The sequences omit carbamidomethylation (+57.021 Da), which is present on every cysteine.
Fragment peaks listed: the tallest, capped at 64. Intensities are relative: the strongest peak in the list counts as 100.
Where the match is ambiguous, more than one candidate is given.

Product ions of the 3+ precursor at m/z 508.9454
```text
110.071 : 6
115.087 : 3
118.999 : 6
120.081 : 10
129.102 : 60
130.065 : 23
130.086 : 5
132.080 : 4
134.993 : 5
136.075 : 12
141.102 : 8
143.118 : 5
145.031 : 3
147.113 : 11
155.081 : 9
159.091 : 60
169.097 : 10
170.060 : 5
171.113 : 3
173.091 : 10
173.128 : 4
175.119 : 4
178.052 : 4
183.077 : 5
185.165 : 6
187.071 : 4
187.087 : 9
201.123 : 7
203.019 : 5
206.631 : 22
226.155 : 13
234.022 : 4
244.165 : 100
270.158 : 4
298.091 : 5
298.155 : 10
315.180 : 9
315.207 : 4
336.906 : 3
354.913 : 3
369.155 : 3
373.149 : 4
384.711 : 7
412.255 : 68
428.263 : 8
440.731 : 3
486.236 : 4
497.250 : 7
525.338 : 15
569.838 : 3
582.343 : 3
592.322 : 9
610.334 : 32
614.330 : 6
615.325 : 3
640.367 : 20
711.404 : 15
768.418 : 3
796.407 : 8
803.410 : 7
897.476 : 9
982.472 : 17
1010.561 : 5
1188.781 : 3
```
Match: EAWKIWADIPAPK
Confidence: 0.99
PTMs: none
Molecular formula: C74H109N17O18
Monoisotopic mass: 1523.8136 Da
Mass error: +0.5 ppm
From protein: Alpha-aminoadipic semialdehyde dehydrogenase (ALDH7A1, P49419)
Protein's organism: Homo sapiens
Observed mass: 1523.814 Da
Matched peaks:
mz,ion
244.165,y2+
412.255,y4+
159.091,immonium W
129.102,y1-H2O+
610.334,b5-H2O+
206.631,y4++
640.367,y6+
982.472,b8-H2O+
711.404,y7+
525.338,y5+
226.155,y2-H2O+
147.113,y1+
173.091,a2+
169.097,int. PA
315.180,int. WK
897.476,y8+
141.102,int. PA-CO
796.407,b6-H2O+
428.263,int. WKI
497.250,b4-H2O+
1010.561,y9+
183.077,b2-H2O+
130.086,y1-NH3+
187.071,int. AD
486.236,int. IWAD
373.149,int. WAD
369.155,b3-H2O+
440.731,y8-NH3++
569.838,y10++

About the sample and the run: Species in the dataset: Homo sapiens and Mus musculus. The digesting enzyme was trypsin. For these measurements the instrument was Q Exactive.